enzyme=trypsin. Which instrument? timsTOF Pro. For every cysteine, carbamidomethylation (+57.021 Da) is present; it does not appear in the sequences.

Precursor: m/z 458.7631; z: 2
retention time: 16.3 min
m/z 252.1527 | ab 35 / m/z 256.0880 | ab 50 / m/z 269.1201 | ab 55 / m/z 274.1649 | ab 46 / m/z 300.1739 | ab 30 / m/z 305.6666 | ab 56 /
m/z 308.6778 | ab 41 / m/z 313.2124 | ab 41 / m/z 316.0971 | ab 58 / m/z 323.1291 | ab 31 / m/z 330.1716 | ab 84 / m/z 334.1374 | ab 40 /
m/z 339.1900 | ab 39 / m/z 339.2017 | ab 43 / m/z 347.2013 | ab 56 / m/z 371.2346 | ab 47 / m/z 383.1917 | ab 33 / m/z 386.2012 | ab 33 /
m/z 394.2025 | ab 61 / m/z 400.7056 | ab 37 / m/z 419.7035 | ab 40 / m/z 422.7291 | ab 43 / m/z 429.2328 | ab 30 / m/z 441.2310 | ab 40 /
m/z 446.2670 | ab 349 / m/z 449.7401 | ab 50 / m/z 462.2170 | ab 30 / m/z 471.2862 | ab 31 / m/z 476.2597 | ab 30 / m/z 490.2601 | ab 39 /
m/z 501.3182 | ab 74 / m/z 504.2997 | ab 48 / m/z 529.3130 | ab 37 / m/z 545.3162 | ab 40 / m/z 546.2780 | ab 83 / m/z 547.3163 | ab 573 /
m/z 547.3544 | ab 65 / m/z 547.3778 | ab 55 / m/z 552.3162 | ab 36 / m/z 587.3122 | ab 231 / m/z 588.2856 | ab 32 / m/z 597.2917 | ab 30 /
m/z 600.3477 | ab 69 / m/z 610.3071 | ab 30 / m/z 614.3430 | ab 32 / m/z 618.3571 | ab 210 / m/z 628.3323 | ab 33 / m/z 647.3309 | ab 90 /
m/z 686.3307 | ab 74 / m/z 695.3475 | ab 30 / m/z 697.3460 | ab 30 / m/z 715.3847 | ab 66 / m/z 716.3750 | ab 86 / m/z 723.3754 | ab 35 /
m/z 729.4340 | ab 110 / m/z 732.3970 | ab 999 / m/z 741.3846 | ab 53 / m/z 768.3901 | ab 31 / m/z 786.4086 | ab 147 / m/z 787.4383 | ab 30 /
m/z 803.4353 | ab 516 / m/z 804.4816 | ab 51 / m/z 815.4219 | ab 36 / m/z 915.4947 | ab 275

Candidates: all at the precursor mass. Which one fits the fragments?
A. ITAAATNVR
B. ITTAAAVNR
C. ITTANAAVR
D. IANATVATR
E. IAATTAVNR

IANATVATR, labeled D. b and y ions with a match: 1 for A, 1 for B, 1 for C, 7 for D and 2 for E.

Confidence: 99%
Matched peaks: 347.2013 y3 | 446.2670 y4 | 547.3163 y5 | 274.1649 y5²⁺ | 618.3571 y6 | 732.3970 y7 | 803.4353 y8 | 330.1716 y3-NH3 | 529.3130 y5-H2O | 600.3477 y6-H2O | 715.3847 y7-NH3 | 786.4086 y8-NH3 | 552.3162 b6-H2O | 386.2012 NATV internal